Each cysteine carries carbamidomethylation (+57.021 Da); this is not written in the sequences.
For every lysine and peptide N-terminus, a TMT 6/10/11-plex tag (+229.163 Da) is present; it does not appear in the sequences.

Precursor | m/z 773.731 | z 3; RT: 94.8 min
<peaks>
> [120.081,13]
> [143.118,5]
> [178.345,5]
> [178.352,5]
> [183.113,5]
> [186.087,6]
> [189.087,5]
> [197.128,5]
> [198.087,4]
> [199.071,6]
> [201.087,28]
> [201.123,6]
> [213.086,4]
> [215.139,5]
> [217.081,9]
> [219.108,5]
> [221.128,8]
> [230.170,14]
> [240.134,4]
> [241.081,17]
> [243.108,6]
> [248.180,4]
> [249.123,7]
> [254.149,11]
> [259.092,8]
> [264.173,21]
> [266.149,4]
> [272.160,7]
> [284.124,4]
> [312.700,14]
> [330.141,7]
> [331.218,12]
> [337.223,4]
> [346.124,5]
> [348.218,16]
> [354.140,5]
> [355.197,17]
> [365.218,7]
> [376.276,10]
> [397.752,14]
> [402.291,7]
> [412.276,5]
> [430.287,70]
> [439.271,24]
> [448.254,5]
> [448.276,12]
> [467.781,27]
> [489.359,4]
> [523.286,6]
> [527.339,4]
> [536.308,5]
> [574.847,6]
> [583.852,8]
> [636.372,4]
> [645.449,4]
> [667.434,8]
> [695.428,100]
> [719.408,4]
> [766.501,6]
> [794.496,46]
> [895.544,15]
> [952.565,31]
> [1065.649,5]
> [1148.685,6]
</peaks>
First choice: TVPPAVTGITFLSGGQSEEEA
P(correct): 0.90
Modified residues: only the fixed ones
Molecular formula: C99[13C]4H164N23[15N]O36
From protein: Fructose-bisphosphate aldolase A (ALDOA, P04075)
Protein positions: 260-280
Cleavage: one end was not made by the enzyme
Assigned peaks: 331.218 b1 | 430.287 b2 | 527.339 b3 | 695.428 b5 | 794.496 b6 | 895.544 b7 | 952.565 b8 | 1065.649 b9 | 201.087 y2-H2O | 412.276 b2-H2O | 1148.685 b10-H2O | 402.291 a2 | 667.434 a5 | 766.501 a6 | 183.113 int. VT-H2O | 186.087 int. GQ | 189.087 int. SE-CO | 197.128 int. VP | 199.071 int. SE-H2O | 201.123 int. VT | 215.139 int. IT | 217.081 int. SE | 221.128 int. TF-CO | 241.081 int. EE-H2O | 243.108 int. GGQ | 249.123 int. TF | 254.149 int. AVT-H2O | 259.092 int. EE | 266.149 int. PPA | 272.160 int. AVT | 330.141 int. SGGQ | 346.124 int. SEE | 365.218 int. VPPA | 523.286 int. PPAVTG | 120.081 imm F | 230.170 intact tag

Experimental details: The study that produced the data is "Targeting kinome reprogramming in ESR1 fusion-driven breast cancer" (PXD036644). Species in the dataset: Homo sapiens and Mus musculus. Recorded for this sample: material: patient-derived xenograft tumor; clinical group: ER-positive breast cancer; fraction: 04. Digestion: trypsin. These are HCD spectra acquired on LTQ Orbitrap.